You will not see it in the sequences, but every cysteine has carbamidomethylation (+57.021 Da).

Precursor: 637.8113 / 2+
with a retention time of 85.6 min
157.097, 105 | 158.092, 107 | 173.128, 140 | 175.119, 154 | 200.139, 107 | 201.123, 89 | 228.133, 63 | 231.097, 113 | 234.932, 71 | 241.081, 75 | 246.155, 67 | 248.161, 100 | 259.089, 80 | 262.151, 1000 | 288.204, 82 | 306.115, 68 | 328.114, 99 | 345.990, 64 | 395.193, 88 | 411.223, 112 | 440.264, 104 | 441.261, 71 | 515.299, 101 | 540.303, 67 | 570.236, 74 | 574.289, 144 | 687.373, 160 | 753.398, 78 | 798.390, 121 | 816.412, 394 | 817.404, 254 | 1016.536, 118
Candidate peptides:
1. EESIELYYTK, 99%
PTMs: none
Molecular formula: C58H87N11O21
Mass error: +0.2 ppm
Explained intensity: 33%
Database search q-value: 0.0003
Protein match: Arginine--tRNA ligase (argS, O67068)
Observed mass: 1273.608 Da
Fragment annotation:
816.412 y6
687.373 y5
574.289 y4
1016.536 y8
231.097 a2
411.223 y3
248.161 y2
328.114 b3-H2O
259.089 b2
241.081 b2-H2O
570.236 b5-H2O

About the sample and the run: Sample origin: Aquifex aeolicus. The digestion used trypsin. Data were collected with HCD fragmentation on Q Exactive.